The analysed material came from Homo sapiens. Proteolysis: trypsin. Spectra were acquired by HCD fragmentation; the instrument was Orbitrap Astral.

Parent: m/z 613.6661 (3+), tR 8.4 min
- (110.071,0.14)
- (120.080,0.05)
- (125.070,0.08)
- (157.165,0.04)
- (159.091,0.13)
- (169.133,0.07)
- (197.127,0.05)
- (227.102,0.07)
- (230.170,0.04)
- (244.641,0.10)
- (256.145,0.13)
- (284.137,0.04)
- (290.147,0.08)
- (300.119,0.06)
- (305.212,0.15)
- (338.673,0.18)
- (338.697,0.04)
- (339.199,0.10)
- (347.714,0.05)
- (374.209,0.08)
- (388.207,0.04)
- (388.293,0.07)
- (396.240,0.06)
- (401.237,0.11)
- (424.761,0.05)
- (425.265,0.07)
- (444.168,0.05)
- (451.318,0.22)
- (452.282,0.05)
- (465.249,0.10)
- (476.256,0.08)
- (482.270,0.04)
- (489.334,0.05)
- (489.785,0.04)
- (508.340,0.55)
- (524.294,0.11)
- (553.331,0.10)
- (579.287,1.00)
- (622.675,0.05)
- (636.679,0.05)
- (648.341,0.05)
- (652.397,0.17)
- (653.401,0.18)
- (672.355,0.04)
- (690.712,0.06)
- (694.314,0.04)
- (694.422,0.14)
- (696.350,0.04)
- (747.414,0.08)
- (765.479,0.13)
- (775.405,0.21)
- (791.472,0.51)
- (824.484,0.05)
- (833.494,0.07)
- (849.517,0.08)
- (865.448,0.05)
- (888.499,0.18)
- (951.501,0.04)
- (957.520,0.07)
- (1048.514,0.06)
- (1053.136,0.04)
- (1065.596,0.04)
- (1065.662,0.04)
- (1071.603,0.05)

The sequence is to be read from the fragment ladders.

The uncharged mass of the precursor at m/z 613.6661 (3+) is 1837.976 Da.

y ladder, read from the C-terminal end, beginning with water plus a proton (19.018):
y1 451.318: +432.300 = K(+304.21)
y2 508.340: +57.022 = G
y3 694.422: +186.082 = W
y4 791.472: +97.050 = P
y5 951.501: +160.029 = C(+57.02)
MH+ exceeds the last y ion by 887.48, corresponding to a stretch that the mass alone does not identify

b-ion series, N-terminus onward, starting at 1.007 (a proton):
b1 465.249: +464.242 = C(+57.02) with the terminal +304.21
b2 579.287: +114.038 = N
b4 775.405: +196.118 = a gap (could be P + V, in either order)
b5 888.499: +113.094 = L/I
b6 1048.514: +160.015 = C(+57.02)

Combined: (tmtpro)-C(cam)N(196.118 Da)LC(cam)PWGK(tmtpro). These steps give only the mass of each gap. L = Leu or Ile.

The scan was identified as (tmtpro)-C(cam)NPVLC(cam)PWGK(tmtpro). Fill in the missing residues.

The gap of 196.118 is PV, calculated 196.121.
Total: 1837.983 Da calculated, 1837.976 Da from the precursor.

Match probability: 0.99
Peak labels: {"451.318": "y1", "508.340": "y2", "694.422": "y3", "347.714": "y3^2", "791.472": "y4", "396.240": "y4^2", "951.501": "y5", "476.256": "y5^2", "465.249": "b1", "579.287": "b2", "775.405": "b4", "888.499": "b5", "1048.514": "b6", "339.199": "y3-17^2", "648.341": "a3", "747.414": "a4", "169.133": "internal PV-28", "197.127": "internal PV", "256.145": "internal PW-28", "284.137": "internal PW", "444.168": "internal C(cam)PW", "159.091": "imm. W", "305.212": "intact tag"}